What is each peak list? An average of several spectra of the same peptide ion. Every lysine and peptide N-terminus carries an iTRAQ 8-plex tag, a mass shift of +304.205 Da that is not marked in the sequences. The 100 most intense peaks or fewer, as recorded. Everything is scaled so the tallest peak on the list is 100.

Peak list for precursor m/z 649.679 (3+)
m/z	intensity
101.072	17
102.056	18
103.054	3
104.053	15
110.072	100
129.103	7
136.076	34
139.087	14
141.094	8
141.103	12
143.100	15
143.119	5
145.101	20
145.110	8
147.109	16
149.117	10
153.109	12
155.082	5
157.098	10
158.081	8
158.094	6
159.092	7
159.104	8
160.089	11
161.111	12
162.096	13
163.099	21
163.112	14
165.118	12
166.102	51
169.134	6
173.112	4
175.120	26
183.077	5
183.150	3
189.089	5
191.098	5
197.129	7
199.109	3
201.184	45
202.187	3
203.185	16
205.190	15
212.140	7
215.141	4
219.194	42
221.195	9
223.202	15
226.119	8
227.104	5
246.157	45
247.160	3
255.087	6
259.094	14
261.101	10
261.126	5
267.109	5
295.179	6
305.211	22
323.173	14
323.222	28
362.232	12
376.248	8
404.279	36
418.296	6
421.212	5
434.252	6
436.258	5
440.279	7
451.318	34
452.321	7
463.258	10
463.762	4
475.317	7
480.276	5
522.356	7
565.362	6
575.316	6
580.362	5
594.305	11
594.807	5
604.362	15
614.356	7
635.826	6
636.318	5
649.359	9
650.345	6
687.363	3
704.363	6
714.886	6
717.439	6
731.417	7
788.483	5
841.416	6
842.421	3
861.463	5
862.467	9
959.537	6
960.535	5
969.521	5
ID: GIELANGFHELTDAR (0.99)
Modified residues: only the fixed ones; Chemical formula: C78[13C]7H135N24[15N]O27; Calculated mass: 1946.0164 Da; Explained intensity: 25%; Cleavages seen: 11 of 14; Protein: Elongation factor P--(R)-beta-lysine ligase (epmA, P0A8N7); Protein positions: 242-256; Order taken from the database: N6-G7, L11-D13
Interpreted peaks:
175.120: y1+
246.157: y2+
575.316: y5+
704.363: y6+
841.416: y7+
421.212: y7++
362.232: b1+
475.317: b2+
604.362: b3+
717.439: b4+
788.483: b5+
959.537: b7+
158.094: y1-NH3+
102.056: Imm-E
110.072: Imm-H
305.211: whole tag
247.160: y2+ iso1
842.421: y7+ iso1
960.535: b7+ iso1

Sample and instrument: Sample origin: Escherichia coli. Fragmented by HCD.